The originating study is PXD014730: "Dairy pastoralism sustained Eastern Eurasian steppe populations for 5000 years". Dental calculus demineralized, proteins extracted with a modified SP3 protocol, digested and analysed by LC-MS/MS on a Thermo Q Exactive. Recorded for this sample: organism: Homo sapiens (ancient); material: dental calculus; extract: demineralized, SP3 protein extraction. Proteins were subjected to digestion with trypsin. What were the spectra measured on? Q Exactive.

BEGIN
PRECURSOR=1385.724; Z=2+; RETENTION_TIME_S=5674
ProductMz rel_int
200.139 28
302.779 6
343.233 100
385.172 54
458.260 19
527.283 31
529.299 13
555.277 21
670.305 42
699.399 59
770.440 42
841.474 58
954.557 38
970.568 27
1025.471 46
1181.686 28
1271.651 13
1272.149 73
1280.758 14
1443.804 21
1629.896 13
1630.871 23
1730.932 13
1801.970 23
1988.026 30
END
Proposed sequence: NLPTGEGLN(deam)AATGEYVNLLAAGIADPVK with an M+1 precursor
Probability: 0.70
Also possible: N(deam)LPTGEGLNAATGEYVNLLAAGIADPVK with an M+1 precursor (prob. 0.10); N(deam)LPTGEGLN(deam)AATGEYVNLLAAGIADPVK (prob. 0.05)
Either deamidation, or the instrument picked a heavier isotope.
Observed mass: 2769.433 Da (M+1 peak)
Ions assigned for the leading candidate: y3 (343.233), y4 (458.260), y5 (529.299), y7 (699.399), y8 (770.440), y9 (841.474), y10 (954.557), y12 (1181.686), y13 (1280.758), y14 (1443.804), y16 (1629.896), y17 (1730.932), y18 (1801.970), y20 (1988.026), y26^2 (1271.651), a2 (200.139), internal PTGE (385.172), internal PTGEGL (555.277), y26^2 iso1 (1272.149)